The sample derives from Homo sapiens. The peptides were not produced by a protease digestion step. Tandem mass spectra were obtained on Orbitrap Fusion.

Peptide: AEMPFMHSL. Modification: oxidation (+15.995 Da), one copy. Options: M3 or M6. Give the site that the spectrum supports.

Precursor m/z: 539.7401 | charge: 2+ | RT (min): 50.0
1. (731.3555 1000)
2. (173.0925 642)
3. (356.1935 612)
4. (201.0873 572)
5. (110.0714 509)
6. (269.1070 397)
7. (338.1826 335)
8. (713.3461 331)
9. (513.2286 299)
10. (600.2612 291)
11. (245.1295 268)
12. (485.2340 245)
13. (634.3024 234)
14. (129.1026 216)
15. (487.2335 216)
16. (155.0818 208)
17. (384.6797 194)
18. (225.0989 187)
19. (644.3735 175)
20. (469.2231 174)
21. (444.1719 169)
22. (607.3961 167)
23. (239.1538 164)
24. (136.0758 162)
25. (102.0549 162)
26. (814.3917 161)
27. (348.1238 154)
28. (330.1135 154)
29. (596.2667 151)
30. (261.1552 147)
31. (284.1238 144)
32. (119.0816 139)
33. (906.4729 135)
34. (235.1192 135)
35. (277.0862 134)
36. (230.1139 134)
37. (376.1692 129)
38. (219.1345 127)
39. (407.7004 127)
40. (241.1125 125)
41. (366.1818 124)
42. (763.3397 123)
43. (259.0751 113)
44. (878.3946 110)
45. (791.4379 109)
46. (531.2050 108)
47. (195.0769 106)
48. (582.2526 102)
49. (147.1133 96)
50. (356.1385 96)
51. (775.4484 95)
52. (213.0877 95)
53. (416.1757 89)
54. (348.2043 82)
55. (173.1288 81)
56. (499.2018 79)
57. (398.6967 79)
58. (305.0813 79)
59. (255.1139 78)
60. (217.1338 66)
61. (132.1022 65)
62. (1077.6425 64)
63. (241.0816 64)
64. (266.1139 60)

Placement on M3 fits y(4) at 487.2335, y(5) at 634.3024 and y(6) at 731.3555; placement on M6 does not. The modification is located at M3, i.e. AEM(ox)PFMHSL.

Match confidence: 0.99
Peaks accounted for:
imm E	102.0549
imm H	110.0714
y(1)	132.1022
a(2)	173.0925
b(2)	201.0873
PF-CO internal	217.1338
y(2)	219.1345
HS internal	225.0989
MH-CO internal	241.1125
PF internal	245.1295
EM(ox)-H2O internal	259.0751
MH internal	269.1070
EM(ox) internal	277.0862
b(3)-CH4SO	284.1238
b(3)-H2O	330.1135
y(3)-H2O	338.1826
b(3)	348.1238
MHS internal	356.1385
y(3)	356.1935
y(6)^2+	366.1818
PFM internal	376.1692
FMH internal	416.1757
y(4)-H2O	469.2231
y(4)	487.2335
PFMH internal	513.2286
PFMHS internal	600.2612
y(5)	634.3024
y(6)-H2O	713.3461
y(6)	731.3555
y(7)-CH4SO	814.3917
y(7)	878.3946